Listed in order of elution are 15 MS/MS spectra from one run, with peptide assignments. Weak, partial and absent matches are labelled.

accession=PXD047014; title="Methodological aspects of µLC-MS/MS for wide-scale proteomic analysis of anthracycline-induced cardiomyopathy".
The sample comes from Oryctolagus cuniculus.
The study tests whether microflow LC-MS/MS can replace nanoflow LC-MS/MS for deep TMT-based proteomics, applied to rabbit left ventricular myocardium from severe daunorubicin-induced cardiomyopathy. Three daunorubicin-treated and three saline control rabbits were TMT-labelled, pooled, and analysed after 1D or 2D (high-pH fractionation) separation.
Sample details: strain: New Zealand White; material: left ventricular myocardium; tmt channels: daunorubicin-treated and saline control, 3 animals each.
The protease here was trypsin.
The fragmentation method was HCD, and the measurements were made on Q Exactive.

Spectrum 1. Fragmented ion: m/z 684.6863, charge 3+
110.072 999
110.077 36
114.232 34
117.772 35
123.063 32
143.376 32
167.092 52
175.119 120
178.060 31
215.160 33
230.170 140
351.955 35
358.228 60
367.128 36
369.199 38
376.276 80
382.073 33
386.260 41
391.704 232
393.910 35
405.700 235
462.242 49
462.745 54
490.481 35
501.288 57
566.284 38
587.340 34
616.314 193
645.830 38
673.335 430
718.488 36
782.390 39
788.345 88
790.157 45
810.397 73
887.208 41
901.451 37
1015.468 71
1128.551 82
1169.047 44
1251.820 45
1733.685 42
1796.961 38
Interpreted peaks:
110.072	Imm-H
175.119	y1+
230.170	tag ion
369.199	y3+
386.260	b2+
405.700	b6++
462.242	b7++
462.745	b7++ iso1
501.288	b3+
616.314	b4+
673.335	b5+
788.345	y7+
810.397	b6+
1015.468	y9+
1128.551	y10+
Peptide: (tmt)-GVDDGHIININSMSGHR with an M+1 precursor - 0.99
PTMs: a TMT 6/10/11-plex tag on the N-terminus | Formula: C82[13C]4H140N27[15N]O28S | Bond coverage: 10 of 16 | Protein: Dehydrogenase/reductase SDR family member 11 (DHRS11, A0A2Z6DUF7)

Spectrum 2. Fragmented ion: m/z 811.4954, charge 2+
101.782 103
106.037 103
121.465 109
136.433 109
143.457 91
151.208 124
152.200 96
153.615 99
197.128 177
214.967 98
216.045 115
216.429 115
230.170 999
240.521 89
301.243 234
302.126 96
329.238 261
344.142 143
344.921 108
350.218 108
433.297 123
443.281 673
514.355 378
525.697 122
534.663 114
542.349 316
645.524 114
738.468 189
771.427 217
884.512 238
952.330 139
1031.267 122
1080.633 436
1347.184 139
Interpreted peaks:
197.128	internal VP
230.170	tag ion
301.243	a1+
329.238	b1+
433.297	y2+
443.281	b2+
514.355	a3+
542.349	b3+
738.468	b5+
771.427	y6+
884.512	y7+
1080.633	y9+
Peptide: (tmt)-VNVPVIGGH(ox)AGK(tmt) - 0.70

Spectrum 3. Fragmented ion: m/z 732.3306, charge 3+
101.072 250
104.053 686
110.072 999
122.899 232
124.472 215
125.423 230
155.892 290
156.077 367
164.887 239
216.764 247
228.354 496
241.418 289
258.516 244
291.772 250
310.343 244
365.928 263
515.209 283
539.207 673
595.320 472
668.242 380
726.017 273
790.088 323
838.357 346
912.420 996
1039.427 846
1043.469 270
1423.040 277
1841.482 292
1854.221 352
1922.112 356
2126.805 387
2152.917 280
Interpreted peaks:
101.072	Imm-Q
104.053	Imm-M
110.072	Imm-H
539.207	y4+
595.320	b6+
668.242	y5+
838.357	y7+
912.420	b9+
1039.427	y10+
1043.469	b10+
Peptide: TAIHTAAMDMLGGSGIESQC(mmts)R - 0.90
PTMs: methylthio (MMTS) blocking on C20 | Formula: C87H147N27O31S4 | Bond coverage: 7 of 20 | Protein: Hydroxysteroid dehydrogenase-like protein 2 (HSDL2, G1TCE9)

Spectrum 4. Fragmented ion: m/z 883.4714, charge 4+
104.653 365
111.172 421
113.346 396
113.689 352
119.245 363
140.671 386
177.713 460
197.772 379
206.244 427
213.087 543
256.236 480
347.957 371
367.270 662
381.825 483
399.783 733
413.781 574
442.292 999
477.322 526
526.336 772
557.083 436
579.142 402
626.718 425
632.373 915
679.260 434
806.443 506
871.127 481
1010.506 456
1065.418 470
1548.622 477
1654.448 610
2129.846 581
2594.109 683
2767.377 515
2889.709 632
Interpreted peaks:
367.270	y2++
413.781	b4++
442.292	b5++
526.336	b7++
632.373	b9++
806.443	y9++
Peptide: (tmt)-K(tmt)APAGPAPDAPEDAGDSDEWVFDK(tmt)K(tmt) with an M+1 precursor - 0.90
PTMs: a TMT 6/10/11-plex tag on the N-terminus, a TMT 6/10/11-plex tag on K1, a TMT 6/10/11-plex tag on K24 and a TMT 6/10/11-plex tag on K25 | Formula: C147[13C]16H249N33[15N]4O49 | Bond coverage: 6 of 24 | Protein: Myosin-binding protein C, cardiac-type (MYBPC3, A0A5F9D9Z5)

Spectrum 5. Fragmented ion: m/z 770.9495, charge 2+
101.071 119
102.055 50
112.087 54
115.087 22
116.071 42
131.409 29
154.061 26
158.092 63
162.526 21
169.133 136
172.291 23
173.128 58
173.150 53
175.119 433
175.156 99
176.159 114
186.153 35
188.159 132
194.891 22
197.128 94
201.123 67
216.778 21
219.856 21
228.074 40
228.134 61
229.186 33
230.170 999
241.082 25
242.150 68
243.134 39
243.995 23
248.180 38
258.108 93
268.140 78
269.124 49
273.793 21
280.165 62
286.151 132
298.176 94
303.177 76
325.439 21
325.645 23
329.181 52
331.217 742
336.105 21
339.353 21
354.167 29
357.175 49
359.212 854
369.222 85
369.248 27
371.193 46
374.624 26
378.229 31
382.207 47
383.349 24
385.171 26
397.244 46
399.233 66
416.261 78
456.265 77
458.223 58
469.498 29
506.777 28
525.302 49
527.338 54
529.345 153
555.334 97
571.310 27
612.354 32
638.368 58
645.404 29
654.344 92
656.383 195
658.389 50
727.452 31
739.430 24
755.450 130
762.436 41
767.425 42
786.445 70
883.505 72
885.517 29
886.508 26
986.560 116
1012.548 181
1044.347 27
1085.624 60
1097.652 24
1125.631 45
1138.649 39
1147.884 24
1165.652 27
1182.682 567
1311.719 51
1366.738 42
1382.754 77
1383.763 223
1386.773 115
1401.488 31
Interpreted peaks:
101.071	Imm-Q
102.055	Imm-E
112.087	Imm-R-NH3
158.092	y1-NH3+
169.133	internal PV-CO
173.128	internal VT-CO
175.119	y1+
197.128	internal PV
201.123	internal VT
228.134	internal VQ
230.170	tag ion
242.150	internal LQ
243.134	internal EI
258.108	internal QE
280.165	internal PVT-H2O
286.151	y2-NH3+
298.176	internal PVT
303.177	y2+
329.181	internal TVQ
331.217	a1+
357.175	internal VQE
359.212	b1+
371.193	internal QEI
397.244	internal PVTV
399.233	y3-NH3+
416.261	y3+
456.265	b2+
458.223	internal TVQE
525.302	internal PVTVQ
527.338	a3+
529.345	y4+
555.334	b3+
638.368	b4-H2O+
654.344	internal PVTVQE
656.383	b4+
658.389	y5+
727.452	a5+
755.450	b5+
762.436	p-NH3++
786.445	y6+
883.505	b6+
885.517	y7+
986.560	y8+
1012.548	b7+
1085.624	y9+
1125.631	b8+
1165.652	y10-NH3+
1182.682	y10+
Peptide: (tmt)-EPVTVQEILQR - 0.99
PTMs: a TMT 6/10/11-plex tag on the N-terminus | Formula: C65[13C]4H118N17[15N]O21 | Bond coverage: 10 of 10 | Protein: Myosin-binding protein C, cardiac-type (MYBPC3, A0A5F9D9Z5)

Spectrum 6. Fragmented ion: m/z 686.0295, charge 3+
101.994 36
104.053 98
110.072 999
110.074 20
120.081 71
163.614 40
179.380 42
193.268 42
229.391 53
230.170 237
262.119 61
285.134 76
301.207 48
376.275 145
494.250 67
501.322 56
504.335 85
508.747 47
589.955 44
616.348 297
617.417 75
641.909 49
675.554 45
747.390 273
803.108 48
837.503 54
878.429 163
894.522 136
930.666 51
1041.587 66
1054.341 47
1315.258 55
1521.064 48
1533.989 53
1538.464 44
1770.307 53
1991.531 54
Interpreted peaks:
104.053	Imm-M
110.072	Imm-H
120.081	Imm-F
230.170	tag ion
262.119	internal FGG
285.134	internal HF
301.207	b1+
376.275	y1+
501.322	b3+
504.335	y2+
616.348	b4+
617.417	y3+
747.390	b5+
837.503	y5+
878.429	b6+
894.522	y6+
1041.587	y7+
Peptide: (tmt)-ALSN(deam)MMHFGGYIQK(tmt) - 0.99
PTMs: a TMT 6/10/11-plex tag on the N-terminus, deamidation on N4 and a TMT 6/10/11-plex tag on K14 | Formula: C87[13C]8H148N20[15N]2O24S2 | Bond coverage: 11 of 13

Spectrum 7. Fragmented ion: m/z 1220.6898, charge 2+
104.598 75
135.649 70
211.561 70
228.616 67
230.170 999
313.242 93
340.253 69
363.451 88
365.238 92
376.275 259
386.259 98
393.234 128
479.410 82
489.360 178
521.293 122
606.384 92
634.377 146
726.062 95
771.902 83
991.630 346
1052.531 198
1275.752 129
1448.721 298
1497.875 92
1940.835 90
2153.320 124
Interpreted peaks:
230.170	tag ion
365.238	a1+
376.275	y1+
393.234	b1+
489.360	y2+
521.293	b3+
606.384	a4+
634.377	b4+
991.630	b5+
1052.531	y7+
1448.721	y11+
Peptide: (tmt)-YAGLK(tmt)PGELPTC(mmts)ESLK(tmt) with an M+1 precursor - 0.90
PTMs: a TMT 6/10/11-plex tag on the N-terminus, a TMT 6/10/11-plex tag on K5, methylthio (MMTS) blocking on C12 and a TMT 6/10/11-plex tag on K16 | Formula: C101[13C]12H186N21[15N]3O30S2 | Bond coverage: 7 of 15 | Protein: Phosphoglycerate mutase (PGAM2, G1U7S4)

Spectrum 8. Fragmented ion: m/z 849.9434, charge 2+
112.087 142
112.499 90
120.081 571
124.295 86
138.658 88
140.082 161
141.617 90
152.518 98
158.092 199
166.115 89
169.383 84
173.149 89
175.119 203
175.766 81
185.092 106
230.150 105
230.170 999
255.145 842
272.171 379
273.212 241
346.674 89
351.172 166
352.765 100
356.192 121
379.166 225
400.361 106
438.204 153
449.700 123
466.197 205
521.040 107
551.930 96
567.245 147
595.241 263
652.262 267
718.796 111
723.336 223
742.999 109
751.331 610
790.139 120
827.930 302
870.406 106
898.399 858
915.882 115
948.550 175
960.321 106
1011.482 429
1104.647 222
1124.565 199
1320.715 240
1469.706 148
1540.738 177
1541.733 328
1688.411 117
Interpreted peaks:
112.087	Imm-R-NH3
120.081	Imm-F
158.092	y1-NH3+
175.119	y1+
230.170	tag ion
255.145	y2-NH3+
272.171	y2+
351.172	a1+
356.192	y3-NH3+
379.166	b1+
438.204	a2+
466.197	b2+
567.245	a3+
595.241	b3+
652.262	b4+
723.336	a5+
751.331	b5+
870.406	a6+
898.399	b6+
948.550	y8+
1011.482	b7+
1104.647	y10+
1124.565	b8+
1320.715	y12+
Peptide: (tmt)-C(mmts)SEGVFLLTTTPR - 0.99
PTMs: a TMT 6/10/11-plex tag on the N-terminus and methylthio (MMTS) blocking on C1 | Formula: C71[13C]4H124N17[15N]O22S2 | Bond coverage: 10 of 12 | Protein: Splicing factor proline and glutamine rich (SFPQ, G1SGB5)

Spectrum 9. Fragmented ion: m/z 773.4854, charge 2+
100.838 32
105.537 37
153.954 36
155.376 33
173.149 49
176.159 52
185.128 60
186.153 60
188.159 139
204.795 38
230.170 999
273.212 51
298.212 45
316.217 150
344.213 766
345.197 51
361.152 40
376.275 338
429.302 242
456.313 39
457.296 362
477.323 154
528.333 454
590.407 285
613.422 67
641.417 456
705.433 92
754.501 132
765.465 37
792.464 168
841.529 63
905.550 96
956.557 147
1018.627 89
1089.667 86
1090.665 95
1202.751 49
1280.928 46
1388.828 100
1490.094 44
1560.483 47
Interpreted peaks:
185.128	internal IA
230.170	tag ion
298.212	internal IAL
316.217	a1+
344.213	b1+
376.275	y1+
429.302	a2+
457.296	b2+
477.323	y2+
528.333	b3+
590.407	y3+
613.422	a4+
641.417	b4+
705.433	y4+
754.501	b5+
792.464	y5+
841.529	b6+
905.550	y6+
956.557	b7+
1018.627	y7+
1089.667	y8+
1090.665	y8+ iso1
1202.751	y9+
Peptide: (tmt)-NIALLSDLTK(tmt) - 0.99
PTMs: a TMT 6/10/11-plex tag on the N-terminus and a TMT 6/10/11-plex tag on K10 | Formula: C64[13C]8H126N14[15N]2O20 | Bond coverage: 9 of 9 | Protein: Thioredoxin-dependent peroxide reductase, mitochondrial (PRDX3, A0A5F9C1C3) | Specificity: one end was not made by the enzyme

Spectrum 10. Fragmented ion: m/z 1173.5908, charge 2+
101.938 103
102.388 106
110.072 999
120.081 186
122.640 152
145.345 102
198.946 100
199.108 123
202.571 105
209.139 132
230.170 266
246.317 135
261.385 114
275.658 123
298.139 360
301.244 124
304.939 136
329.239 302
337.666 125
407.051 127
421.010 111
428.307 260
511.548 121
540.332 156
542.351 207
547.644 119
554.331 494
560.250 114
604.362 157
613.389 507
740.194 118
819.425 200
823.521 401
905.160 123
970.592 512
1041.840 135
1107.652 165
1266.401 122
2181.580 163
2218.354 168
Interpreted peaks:
110.072	Imm-H
120.081	Imm-F
230.170	tag ion
298.139	internal PEA
301.244	a1+
329.239	b1+
428.307	b2+
542.351	b3+
613.389	b4+
819.425	b13++
823.521	b6+
970.592	b7+
1107.652	b8+
Peptide: (tmt)-VVNAPIFHVNSDDPEAVMY - 0.85
PTMs: a TMT 6/10/11-plex tag on the N-terminus | Formula: C103[13C]4H161N24[15N]O32S | Bond coverage: 8 of 18 | Protein: 2-oxoglutarate dehydrogenase complex component E1 (OGDH, G1SHI9) | Specificity: one end was not made by the enzyme

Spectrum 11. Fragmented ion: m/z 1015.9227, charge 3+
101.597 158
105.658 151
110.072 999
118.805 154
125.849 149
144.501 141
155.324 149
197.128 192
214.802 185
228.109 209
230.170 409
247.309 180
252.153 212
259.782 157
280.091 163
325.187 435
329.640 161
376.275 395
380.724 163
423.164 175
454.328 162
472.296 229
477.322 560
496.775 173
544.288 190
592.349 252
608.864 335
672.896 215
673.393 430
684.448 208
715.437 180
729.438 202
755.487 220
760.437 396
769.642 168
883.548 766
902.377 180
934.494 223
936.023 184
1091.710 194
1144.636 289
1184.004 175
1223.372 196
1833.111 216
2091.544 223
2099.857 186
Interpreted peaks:
110.072	Imm-H
197.128	internal PV
230.170	tag ion
325.187	internal PVQ
376.275	y1+
380.724	y5++
472.296	b2+
477.322	y2+
592.349	y3+
608.864	b9++
672.896	b10++
673.393	b10++ iso1
684.448	b4+
729.438	b11++
755.487	b5+
760.437	y5+
883.548	b6+
934.494	y7+
1144.636	y9+
Peptide: (tmt)-ELLVAQHPVQLVGSLSPLSSPADTK(tmt) with an M+1 precursor - 0.99
PTMs: a TMT 6/10/11-plex tag on the N-terminus and a TMT 6/10/11-plex tag on K25 | Formula: C131[13C]8H232N32[15N]2O41 | Bond coverage: 13 of 24 | Protein: Apoptotic chromatin condensation inducer in the nucleus (ACIN1, G1SFW9)

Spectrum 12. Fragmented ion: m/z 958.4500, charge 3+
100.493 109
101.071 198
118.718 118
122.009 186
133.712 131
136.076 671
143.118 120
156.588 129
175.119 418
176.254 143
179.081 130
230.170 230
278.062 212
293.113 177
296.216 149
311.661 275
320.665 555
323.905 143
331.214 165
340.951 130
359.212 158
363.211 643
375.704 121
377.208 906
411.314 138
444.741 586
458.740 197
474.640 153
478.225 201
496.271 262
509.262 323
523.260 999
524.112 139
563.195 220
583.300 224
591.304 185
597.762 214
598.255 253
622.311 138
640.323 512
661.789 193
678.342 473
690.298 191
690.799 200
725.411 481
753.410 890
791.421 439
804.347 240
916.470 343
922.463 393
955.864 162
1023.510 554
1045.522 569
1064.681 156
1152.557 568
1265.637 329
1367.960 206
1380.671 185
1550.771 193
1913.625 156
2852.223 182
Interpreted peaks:
101.071	Imm-Q
136.076	Imm-Y
175.119	y1+
230.170	tag ion
278.062	internal C(mmts)Q
293.113	internal YE
311.661	b4-H2O++
320.665	b4++
331.214	a1+
359.212	b1+
377.208	b5++
458.740	b6++
478.225	y4+
496.271	b2+
523.260	b7++
583.300	b3+
591.304	y5+
597.762	b8++
622.311	b4-H2O+
640.323	b4+
661.789	b9++
678.342	y6+
690.298	b10++
690.799	b10++ iso1
725.411	a5+
753.410	b5+
791.421	y7+
804.347	b12++
916.470	b6+
922.463	y8+
1023.510	y9+
1045.522	b7+
1152.557	y10+
1265.637	y11+
1380.671	y12+
1550.771	y14+
Peptide: (tmt)-EHSGLYEC(mmts)QGLDLETMISLSSER with an M+1 precursor - 0.99
PTMs: a TMT 6/10/11-plex tag on the N-terminus and methylthio (MMTS) blocking on C8 | Formula: C117[13C]4H195N30[15N]O43S3 | Bond coverage: 20 of 22 | Protein: Cell surface glycoprotein MUC18 (MCAM, G1U146)

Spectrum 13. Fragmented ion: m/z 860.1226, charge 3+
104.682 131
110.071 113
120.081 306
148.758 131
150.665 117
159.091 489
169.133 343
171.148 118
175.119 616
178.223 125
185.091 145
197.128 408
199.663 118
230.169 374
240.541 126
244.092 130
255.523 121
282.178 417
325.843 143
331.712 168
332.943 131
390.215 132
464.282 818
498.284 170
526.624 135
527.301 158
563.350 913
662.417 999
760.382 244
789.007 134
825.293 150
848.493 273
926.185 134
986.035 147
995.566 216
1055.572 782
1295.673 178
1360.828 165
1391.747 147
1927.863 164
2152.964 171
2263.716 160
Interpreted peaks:
110.071	Imm-H
120.081	Imm-F
159.091	Imm-W
169.133	internal PV-CO
175.119	y1+
197.128	internal PV
230.169	tag ion
244.092	internal EN
282.178	b3++
331.712	b4++
464.282	b2+
498.284	b6++
563.350	b3+
662.417	b4+
760.382	y6+
848.493	b5+
995.566	b6+
1055.572	y9+
1295.673	b9+
Peptide: (tmt)-PHVVWFGENLDPVVLEEVDR - 0.90
PTMs: a TMT 6/10/11-plex tag on the N-terminus | Formula: C116[13C]4H181N28[15N]O34 | Bond coverage: 9 of 19 | Protein: NAD-dependent protein deacylase sirtuin-5, mitochondrial (SIRT5, A0A5F9CZ57)

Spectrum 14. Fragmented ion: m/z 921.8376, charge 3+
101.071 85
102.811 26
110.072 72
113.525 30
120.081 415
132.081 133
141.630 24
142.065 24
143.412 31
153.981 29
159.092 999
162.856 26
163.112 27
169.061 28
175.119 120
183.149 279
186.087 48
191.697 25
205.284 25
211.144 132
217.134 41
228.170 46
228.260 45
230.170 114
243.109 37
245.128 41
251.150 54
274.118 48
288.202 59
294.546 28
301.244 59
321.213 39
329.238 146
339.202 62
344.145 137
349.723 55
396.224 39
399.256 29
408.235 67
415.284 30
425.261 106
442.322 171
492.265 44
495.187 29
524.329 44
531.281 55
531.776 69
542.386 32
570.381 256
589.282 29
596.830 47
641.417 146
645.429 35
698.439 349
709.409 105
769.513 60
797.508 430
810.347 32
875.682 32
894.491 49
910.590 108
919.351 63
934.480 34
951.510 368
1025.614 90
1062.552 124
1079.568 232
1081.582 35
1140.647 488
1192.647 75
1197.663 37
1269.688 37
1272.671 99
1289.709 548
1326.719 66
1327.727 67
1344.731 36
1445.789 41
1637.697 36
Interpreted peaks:
101.071	Imm-Q
110.072	Imm-H
120.081	Imm-F
159.092	Imm-W
175.119	y1+
183.149	internal PL-CO
186.087	internal QG
211.144	internal PL
217.134	internal FP-CO
230.170	tag ion
243.109	internal QGG
245.128	internal FP
251.150	internal HL
288.202	y2+
301.244	a1+
329.238	b1+
339.202	internal PLQ
344.145	internal LDD
396.224	internal PLQG
408.235	y3-NH3+
425.261	y3+
442.322	b2+
524.329	y4+
531.776	y10-NH3++
542.386	a3+
570.381	b3+
596.830	y11++
641.417	b4+
698.439	b5+
709.409	y6+
769.513	a6+
797.508	b6+
894.491	y8+
910.590	b7+
934.480	y9-NH3+
951.510	y9+
1025.614	b8+
1079.568	y10+
1140.647	b9+
1192.647	y11+
1272.671	y12-NH3+
1289.709	y12+
1326.719	b10+
1327.727	b10+ iso1
Peptide: (tmt)-VLQAGVLDDWFPLQGGQGQVHLR with an M+1 precursor - 0.99
PTMs: a TMT 6/10/11-plex tag on the N-terminus | Formula: C123[13C]4H197N34[15N]O34 | Bond coverage: 20 of 22 | Protein: Extended synaptotagmin-1 (ESYT1, G1TDJ3)

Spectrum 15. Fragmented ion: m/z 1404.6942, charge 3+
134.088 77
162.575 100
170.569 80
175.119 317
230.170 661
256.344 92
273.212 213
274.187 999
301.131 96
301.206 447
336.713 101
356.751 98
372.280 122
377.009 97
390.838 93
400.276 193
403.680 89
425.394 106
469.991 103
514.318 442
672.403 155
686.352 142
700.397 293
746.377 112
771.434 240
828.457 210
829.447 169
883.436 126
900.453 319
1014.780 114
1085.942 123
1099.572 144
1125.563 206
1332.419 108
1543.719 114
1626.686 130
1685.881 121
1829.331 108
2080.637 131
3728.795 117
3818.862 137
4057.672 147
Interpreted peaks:
175.119	y1+
230.170	tag ion
273.212	a1+
274.187	y2+
301.131	internal NW
301.206	b1+
372.280	a2+
400.276	b2+
514.318	b3+
672.403	a4+
700.397	b4+
746.377	y6+
771.434	b5+
828.457	b6+
883.436	y8-NH3+
900.453	y8+
1099.572	b9+
1125.563	y10+
Peptide: (tmt)-AVNWAGVGDLSAPSSLFEC(mmts)K(tmt)EWTMPQPGPPYDVR with an M+3 precursor - 0.90
PTMs: a TMT 6/10/11-plex tag on the N-terminus, methylthio (MMTS) blocking on C19 and a TMT 6/10/11-plex tag on K20 | Formula: C184[13C]8H288N44[15N]2O54S3 | Bond coverage: 12 of 33 | Protein: Myomesin-3 (MYOM3, G1SRL1)